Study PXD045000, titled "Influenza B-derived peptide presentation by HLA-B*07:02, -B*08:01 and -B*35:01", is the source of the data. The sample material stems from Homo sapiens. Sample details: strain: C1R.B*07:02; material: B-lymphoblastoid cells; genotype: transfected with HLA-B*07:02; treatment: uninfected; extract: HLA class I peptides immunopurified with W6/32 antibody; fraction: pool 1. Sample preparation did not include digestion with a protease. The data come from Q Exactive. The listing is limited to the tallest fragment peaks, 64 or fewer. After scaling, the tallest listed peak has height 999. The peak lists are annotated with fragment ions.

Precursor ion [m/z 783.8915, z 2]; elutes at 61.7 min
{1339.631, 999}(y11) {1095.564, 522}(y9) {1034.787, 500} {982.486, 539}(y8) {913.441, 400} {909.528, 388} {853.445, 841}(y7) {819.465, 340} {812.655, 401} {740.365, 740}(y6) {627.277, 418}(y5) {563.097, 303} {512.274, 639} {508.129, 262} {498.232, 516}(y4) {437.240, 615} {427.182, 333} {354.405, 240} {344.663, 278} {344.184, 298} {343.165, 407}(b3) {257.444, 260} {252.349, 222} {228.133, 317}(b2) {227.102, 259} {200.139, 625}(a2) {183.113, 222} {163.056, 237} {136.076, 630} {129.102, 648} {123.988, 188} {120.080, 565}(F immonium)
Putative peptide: LNDELEIIEGM[+15.9949]KF, probability 0.99
Mods: oxidation on M11
Formula: C69H111N15O24S
Monoisotopic mass: 1565.7647 Da
Precursor error: +2.4 ppm
Cleavages seen: 8 of 12
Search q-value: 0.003
Source protein: 60 kDa heat shock protein, mitochondrial (HSPD1, P10809)
Residues: 207-219
Measured neutral mass: 1565.768 Da